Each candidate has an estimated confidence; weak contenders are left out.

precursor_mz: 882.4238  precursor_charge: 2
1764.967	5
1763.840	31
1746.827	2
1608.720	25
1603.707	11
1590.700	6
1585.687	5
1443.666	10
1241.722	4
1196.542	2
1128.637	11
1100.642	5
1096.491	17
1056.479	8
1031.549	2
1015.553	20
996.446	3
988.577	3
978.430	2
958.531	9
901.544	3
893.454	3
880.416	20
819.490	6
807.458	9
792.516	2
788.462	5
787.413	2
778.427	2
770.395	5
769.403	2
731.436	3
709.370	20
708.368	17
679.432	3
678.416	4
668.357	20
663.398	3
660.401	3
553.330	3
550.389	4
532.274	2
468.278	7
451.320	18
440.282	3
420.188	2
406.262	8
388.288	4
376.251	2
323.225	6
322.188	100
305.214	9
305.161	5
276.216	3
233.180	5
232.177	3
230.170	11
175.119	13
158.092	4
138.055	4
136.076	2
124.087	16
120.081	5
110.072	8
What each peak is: y1 +R 175.119 | y2 +F 322.188 | y6 708.368 | y8 +GD 880.416 | y10 +TN(deam) 1096.491 | b1 +(tmtpro)-T 406.262 | b2 +F 553.330 | b3 +D 668.357 | b4 +T 769.403 | b7 +N(deam)GD 1056.479 | y1-NH3 158.092 | y2-NH3 305.161 | y3-NH3 420.188 | b9-H2O 1196.542 | prec 1763.840 | immonium F 120.081 | tag ion 305.214
Interpretation: (tmtpro)-TFDTN(deam)GDGTIDFR (confidence 98%)
PTMs: a TMTpro tag on the N-terminus and deamidation on N5
Calculated mass: 1762.8334 Da
Share of listed intensity explained: 47%
Cleavages seen: 8 of 12
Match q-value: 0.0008
Measured neutral mass: 1762.833 Da
Order not fixed by the main ion series: G6-D7, G8-D11

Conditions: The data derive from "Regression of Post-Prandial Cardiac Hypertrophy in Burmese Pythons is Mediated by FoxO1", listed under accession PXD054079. Sample species: Python bivittatus. The study asks how post-prandial cardiac hypertrophy in Burmese pythons regresses during fasting after a meal. Python ventricular tissue from several feeding timepoints (2 pythons per timepoint, 2 preparations per ventricle) was profiled by TMT-based proteomics alongside transcriptomics, and FoxO1 function was tested in cultured cardiomyocytes treated with post-fed python plasma. Recorded for this sample: material: heart ventricle tissue; mixed: pooled feeding timepoints (TMT multiplex). Digest: trypsin. Spectrometer: Q Exactive HF-X. Processing: isotope clusters collapsed and converted to charge 1; other peaks left as measured.